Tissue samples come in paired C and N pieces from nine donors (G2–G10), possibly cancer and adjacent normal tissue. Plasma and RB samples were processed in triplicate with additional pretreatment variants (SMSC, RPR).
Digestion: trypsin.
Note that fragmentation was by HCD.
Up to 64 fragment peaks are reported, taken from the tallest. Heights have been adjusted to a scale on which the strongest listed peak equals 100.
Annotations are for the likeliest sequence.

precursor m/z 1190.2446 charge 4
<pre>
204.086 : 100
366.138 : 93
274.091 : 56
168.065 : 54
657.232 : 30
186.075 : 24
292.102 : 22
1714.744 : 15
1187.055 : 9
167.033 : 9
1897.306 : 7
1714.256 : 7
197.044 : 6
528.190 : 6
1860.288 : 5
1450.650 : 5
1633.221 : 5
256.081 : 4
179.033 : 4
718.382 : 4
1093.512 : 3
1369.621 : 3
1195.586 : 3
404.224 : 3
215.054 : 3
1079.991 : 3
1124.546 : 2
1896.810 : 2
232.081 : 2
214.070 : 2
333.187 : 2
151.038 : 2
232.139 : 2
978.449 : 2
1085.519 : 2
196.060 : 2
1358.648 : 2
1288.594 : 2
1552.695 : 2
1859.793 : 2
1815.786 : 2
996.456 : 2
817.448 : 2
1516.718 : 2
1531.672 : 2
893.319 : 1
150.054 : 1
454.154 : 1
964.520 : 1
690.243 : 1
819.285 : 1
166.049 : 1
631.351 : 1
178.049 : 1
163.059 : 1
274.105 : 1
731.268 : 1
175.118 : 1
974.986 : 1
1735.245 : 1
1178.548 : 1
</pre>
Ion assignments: 204.086 (oxonium HexNAc), 366.138 (oxonium HexHexNAc), 168.065 (oxonium HexNAc-2H2O), 186.075 (oxonium HexNAc-H2O), 1187.055 (Y1++), 528.190 (oxonium Hex2HexNAc), 1450.650 (Y4++), 718.382 (y7), 1369.621 (Y3++), 1195.586 (y11), 404.224 (y4), 1124.546 (y10), 333.187 (y3), 232.139 (y2), 978.449 (y18++), 1085.519 (Y0++), 1358.648 (y12), 1288.594 (Y2++), 817.448 (y8), 1516.718 (y14), 1531.672 (Y5++), 964.520 (y9), 631.351 (y6), 175.118 (y1), 1178.548 (y11-NH3)
Leading candidate: ITPNNNGTYAC(cam)FVSNLATGR, glycosylated (about 2588 Da of glycan, composition uncertain) [fairly confident, 90%]